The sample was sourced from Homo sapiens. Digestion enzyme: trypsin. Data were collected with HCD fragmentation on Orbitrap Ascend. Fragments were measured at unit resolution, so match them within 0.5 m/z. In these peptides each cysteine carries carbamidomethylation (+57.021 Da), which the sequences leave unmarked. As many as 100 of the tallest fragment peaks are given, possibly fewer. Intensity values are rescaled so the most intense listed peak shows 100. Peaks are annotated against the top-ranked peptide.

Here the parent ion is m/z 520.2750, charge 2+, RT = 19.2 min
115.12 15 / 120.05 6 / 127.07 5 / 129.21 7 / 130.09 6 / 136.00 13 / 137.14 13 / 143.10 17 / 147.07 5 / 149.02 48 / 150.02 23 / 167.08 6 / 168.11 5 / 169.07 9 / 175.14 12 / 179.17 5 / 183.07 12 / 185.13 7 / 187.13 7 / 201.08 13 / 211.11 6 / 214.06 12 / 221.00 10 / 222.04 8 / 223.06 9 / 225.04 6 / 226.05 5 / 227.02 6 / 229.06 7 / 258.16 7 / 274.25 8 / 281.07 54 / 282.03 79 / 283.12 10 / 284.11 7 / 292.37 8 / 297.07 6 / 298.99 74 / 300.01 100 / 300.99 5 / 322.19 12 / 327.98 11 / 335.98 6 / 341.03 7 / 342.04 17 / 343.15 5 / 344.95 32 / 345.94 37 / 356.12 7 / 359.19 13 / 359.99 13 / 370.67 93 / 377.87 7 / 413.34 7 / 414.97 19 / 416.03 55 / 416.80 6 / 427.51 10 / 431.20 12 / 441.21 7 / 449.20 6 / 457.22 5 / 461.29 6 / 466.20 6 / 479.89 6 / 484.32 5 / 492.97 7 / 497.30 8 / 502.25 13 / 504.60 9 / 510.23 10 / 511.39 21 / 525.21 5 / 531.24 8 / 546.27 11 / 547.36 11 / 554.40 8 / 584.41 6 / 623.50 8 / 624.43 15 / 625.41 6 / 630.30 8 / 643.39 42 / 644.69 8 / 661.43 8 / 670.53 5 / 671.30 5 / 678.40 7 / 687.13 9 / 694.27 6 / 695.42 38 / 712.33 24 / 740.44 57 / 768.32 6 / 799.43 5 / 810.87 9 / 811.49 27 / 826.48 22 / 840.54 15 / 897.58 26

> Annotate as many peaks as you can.
m/z 510.23: y4
m/z 624.43: y5
m/z 695.42: y6
m/z 826.48: y7
m/z 897.58: y8
m/z 143.10: b2
m/z 214.06: b3
m/z 344.95: b4
m/z 416.03: b5
m/z 678.40: y6-NH3
m/z 115.12: a2
m/z 511.39: p-H2O(2+)
m/z 625.41: y5 iso1

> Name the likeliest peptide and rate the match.
  AAAMANNLQK[+8.0142]: 99%